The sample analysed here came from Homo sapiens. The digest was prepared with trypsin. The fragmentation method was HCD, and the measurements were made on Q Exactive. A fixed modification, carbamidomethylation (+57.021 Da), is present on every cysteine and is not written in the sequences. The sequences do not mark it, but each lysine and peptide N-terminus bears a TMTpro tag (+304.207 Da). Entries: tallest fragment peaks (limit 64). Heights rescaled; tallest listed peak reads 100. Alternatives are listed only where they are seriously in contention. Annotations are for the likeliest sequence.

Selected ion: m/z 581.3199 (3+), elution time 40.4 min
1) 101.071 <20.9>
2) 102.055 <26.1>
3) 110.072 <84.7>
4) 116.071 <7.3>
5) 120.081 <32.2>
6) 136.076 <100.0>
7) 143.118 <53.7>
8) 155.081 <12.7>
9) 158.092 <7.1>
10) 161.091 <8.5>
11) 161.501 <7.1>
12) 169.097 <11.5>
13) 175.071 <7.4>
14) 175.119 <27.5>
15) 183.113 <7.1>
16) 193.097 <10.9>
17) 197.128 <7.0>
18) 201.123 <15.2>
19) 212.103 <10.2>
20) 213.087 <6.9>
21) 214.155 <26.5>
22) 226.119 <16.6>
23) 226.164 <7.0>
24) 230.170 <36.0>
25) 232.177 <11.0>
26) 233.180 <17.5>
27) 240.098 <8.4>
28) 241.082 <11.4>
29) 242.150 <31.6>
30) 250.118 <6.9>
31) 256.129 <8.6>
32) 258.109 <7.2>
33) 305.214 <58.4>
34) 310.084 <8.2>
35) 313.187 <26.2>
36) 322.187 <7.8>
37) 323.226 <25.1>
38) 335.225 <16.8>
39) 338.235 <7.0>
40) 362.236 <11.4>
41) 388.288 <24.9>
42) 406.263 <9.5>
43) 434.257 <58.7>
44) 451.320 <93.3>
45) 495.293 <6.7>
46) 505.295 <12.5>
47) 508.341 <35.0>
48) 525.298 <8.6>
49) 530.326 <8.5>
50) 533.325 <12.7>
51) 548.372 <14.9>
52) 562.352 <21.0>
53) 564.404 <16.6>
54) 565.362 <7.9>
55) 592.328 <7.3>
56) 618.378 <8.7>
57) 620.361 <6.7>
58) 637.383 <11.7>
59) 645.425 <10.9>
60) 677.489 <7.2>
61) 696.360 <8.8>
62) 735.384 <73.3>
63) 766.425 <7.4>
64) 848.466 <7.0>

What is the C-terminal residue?
K, lysine.

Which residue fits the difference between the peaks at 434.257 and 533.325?
The difference is 99.068, which corresponds to valine (V), residue mass 99.068.

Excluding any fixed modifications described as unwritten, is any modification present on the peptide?
None to report.

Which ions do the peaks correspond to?
451.320: y1 +K, 226.164: y1^2, 508.341: y2 +G, 637.383: y3 +E, 766.425: y4 +E, 434.257: b1 +E, 533.325: b2 +V, 620.361: b3 +S, 735.384: b4 +D, 848.466: b5 +L, 406.263: a1, 101.071: imm(Q), 102.055: imm(E), 305.214: tag ion

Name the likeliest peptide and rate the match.
EVSDLQEEGK
Confidence in the match: almost certain, 99%

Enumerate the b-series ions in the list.
b1, b2, b3, b4 and b5.